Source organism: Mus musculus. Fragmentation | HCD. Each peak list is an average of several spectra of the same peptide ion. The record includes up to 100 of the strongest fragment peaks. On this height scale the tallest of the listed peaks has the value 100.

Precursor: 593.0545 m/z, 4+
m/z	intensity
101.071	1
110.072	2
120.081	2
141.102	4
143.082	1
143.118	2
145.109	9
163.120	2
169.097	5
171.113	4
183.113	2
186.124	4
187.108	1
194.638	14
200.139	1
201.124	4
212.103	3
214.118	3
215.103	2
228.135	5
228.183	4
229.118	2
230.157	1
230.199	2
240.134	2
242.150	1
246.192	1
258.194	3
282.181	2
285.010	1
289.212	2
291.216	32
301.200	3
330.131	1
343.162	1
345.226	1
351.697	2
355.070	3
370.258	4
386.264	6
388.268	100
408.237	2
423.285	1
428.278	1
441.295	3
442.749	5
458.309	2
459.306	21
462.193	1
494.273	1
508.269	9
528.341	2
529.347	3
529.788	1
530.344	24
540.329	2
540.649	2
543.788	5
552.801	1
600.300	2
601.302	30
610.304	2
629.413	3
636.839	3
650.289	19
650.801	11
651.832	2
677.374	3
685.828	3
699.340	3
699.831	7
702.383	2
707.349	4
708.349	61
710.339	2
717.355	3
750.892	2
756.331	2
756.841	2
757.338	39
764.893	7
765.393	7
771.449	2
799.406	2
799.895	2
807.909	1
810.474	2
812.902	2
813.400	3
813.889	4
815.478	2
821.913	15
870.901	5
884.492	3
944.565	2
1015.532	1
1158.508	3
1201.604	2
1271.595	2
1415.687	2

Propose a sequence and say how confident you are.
{"(itraq4)-IGAC(cam)RIS(ph)MADVDLNVAAPK(itraq4)": "99%"}

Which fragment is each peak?
141.102,int. AP-CO
143.082,int. AA
143.118,int. VA-CO
145.109,cleaved tag
169.097,int. AP
171.113,int. VA
186.124,y2-NH3++
187.108,int. DV-CO
194.638,y2++
200.139,int. LN-CO
201.124,int. DL-CO
214.118,int. NV
215.103,int. DV
228.135,int. LN
229.118,int. DL
230.157,y3++
230.199,a1+
240.134,int. AAP
242.150,int. VAA
258.194,b1+
291.216,y1+
330.131,int. DVD
343.162,int. DLN
351.697,b5++
370.258,y2-H2O+
388.268,y2+
408.237,b6++
441.295,y3-H2O+
442.749,b7-H3PO4++
459.306,y3+
508.269,b8-H3PO4++
530.344,y4+
543.788,b9-H3PO4++
601.302,b10-H3PO4++
629.413,y5+
650.289,b10++
650.801,b10++ iso1
699.831,b11++
702.383,b5+
708.349,b12-H3PO4++
757.338,b12++
764.893,b13-H3PO4++
765.393,b13-H3PO4++ iso1
813.889,b13++
815.478,b6+
821.913,b14-H3PO4++
870.901,b14++
884.492,b7-H3PO4+
1015.532,b8-H3PO4+
1201.604,b10-H3PO4+
1415.687,b12-H3PO4+

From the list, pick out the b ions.
b1, b5, b6, b10, b11, b12, b13 and b14.

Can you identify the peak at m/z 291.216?
m/z 291.216 represents y1+, namely the last residue (K), charge 1+.